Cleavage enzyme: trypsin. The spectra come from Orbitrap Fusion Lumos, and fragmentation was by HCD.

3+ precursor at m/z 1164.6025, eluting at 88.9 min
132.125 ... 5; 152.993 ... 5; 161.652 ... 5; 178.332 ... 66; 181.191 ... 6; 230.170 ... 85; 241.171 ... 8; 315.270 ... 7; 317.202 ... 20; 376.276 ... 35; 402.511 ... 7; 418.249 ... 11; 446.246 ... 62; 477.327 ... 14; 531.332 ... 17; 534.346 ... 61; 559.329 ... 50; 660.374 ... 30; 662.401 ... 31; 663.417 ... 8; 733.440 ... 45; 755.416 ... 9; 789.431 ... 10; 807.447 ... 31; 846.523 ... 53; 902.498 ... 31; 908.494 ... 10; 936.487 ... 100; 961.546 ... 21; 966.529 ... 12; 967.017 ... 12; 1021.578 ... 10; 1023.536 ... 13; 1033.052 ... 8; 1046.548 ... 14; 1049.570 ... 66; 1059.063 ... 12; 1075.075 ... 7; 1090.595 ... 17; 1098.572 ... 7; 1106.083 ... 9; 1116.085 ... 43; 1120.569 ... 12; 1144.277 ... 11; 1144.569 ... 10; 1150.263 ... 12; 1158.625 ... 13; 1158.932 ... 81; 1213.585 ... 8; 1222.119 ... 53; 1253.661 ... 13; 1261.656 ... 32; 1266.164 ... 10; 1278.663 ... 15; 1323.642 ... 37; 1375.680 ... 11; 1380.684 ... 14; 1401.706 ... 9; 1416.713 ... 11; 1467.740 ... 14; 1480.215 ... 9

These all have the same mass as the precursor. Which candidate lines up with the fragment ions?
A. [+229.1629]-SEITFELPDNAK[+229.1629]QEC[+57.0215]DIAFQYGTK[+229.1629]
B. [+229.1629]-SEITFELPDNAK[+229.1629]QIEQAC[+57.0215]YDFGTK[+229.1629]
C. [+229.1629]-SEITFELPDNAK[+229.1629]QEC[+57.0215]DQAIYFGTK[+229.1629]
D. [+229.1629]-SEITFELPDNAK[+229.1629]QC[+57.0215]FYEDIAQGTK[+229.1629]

Pick D, [+229.1629]-SEITFELPDNAK[+229.1629]QC[+57.0215]FYEDIAQGTK[+229.1629]. The matched b and y ions number 20 for A, 20 for B, 20 for C and 28 for D.

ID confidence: 99%
Assigned peaks: cleaved tag 230.170 | b1 317.202 | y1 376.276 | a2 418.249 | b2 446.246 | y2 477.327 | a3 531.332 | y3 534.346 | b3 559.329 | b4 660.374 | y4 662.401 | y5 733.440 | b5-H2O 789.431 | b5 807.447 | y6 846.523 | b12++ 902.498 | a6 908.494 | b6 936.487 | y7 961.546 | b13++ 966.529 | a7 1021.578 | y13++ 1023.536 | b14++ 1046.548 | b7 1049.570 | y14++ 1059.063 | y8 1090.595 | y15++ 1116.085 | prec-NH3+++ 1158.932 | y17++ 1222.119 | y9 1253.661 | b9 1261.656 | y18++ 1278.663 | b18++ 1323.642 | b10 1375.680 | y20++ 1416.713